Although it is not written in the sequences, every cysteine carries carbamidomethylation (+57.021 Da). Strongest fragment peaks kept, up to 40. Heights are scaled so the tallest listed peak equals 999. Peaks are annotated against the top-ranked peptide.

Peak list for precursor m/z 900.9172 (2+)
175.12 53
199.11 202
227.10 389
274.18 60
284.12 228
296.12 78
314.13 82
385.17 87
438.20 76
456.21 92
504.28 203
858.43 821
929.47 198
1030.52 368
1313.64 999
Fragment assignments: 175.12 [y1] | 199.11 [internal PE-CO] | 227.10 [internal PE] | 284.12 [internal EPG] | 296.12 [internal SPE-H2O] | 314.13 [internal SPE] | 385.17 [internal PGET] | 456.21 [internal PGETA] | 504.28 [y4] | 858.43 [y8] | 929.47 [y9] | 1030.52 [y10] | 1313.64 [y13]
Matches:
1. SSSPEPGETAPAADTEVR (0.90)
Modifications: none
Calculated mass: 1799.8174 Da
Mass error: +1.4 ppm
Cleavages seen: 6 of 17
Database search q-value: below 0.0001
Order not fixed by the main ion series: S1-E5, P6-E8, P11-D14, T15-V17

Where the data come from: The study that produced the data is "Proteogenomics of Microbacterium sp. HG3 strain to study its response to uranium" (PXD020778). The sample was obtained from Microbacterium sp. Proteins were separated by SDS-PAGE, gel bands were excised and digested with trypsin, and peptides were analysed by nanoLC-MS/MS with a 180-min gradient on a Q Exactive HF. Sample details: strain: HG3. Peptides were produced with trypsin as the protease. Acquisition was done on Q Exactive HF.